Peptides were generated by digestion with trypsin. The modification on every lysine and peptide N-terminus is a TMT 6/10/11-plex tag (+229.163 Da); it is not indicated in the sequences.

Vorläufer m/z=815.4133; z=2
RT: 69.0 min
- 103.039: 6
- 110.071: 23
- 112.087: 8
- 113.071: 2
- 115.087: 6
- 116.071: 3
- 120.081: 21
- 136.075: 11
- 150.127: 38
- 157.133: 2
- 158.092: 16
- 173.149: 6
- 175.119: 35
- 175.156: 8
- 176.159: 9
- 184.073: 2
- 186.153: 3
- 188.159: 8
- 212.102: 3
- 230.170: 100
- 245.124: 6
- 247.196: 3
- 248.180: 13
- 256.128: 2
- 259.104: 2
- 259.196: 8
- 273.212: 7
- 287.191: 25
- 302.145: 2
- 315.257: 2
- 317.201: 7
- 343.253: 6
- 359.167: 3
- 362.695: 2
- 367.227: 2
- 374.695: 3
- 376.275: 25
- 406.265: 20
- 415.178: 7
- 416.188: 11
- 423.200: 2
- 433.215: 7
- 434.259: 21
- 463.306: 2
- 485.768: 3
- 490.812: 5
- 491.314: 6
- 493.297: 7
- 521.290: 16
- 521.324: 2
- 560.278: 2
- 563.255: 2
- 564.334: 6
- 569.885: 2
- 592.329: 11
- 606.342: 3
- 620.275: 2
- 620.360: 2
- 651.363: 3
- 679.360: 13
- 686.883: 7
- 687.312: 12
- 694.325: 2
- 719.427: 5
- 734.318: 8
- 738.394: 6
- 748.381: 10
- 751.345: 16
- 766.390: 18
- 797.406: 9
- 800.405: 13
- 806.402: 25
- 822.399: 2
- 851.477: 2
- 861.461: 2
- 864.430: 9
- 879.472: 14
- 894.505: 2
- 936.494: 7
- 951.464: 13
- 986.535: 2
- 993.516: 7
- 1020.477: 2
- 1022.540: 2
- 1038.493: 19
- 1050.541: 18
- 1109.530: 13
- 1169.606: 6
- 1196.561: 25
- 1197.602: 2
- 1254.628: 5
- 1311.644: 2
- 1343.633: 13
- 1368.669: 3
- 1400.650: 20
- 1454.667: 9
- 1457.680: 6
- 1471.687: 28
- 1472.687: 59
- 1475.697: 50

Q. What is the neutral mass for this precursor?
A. 1628.812 Da [(m/z − 1.00728) × 2].

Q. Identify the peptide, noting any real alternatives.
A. {"GFSASSLGGGFGGGSR": "99%"}

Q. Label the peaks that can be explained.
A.
y1+	175.119
y5+	433.215
y8+	694.325
y9+	751.345
y10+	864.430
y11+	951.464
y12+	1038.493
y13+	1109.530
y14+	1196.561
y15+	1343.633
b1+	287.191
b2+	434.259
b3+	521.290
b4+	592.329
b5+	679.360
b6+	766.390
b7+	879.472
b8+	936.494
b9+	993.516
b10+	1050.541
b11+	1197.602
b12+	1254.628
b13+	1311.644
b14+	1368.669
y1-NH3+	158.092
y2-NH3+	245.124
y3-NH3+	302.145
y4-NH3+	359.167
y5-NH3+	416.188
y6-NH3+	563.255
y7-NH3+	620.275
y9-NH3+	734.318
y12-H2O+	1020.477
b6-H2O+	748.381
b7-H2O+	861.461
a1+	259.196
a2+	406.265
a3+	493.297
a4+	564.334
a5+	651.363
a6+	738.394
a7+	851.477
a10+	1022.540
a11+	1169.606
p-H2O++	806.402
int GGGS	259.104
imm. R-NH3	112.087
imm. F	120.081
intact tag	230.170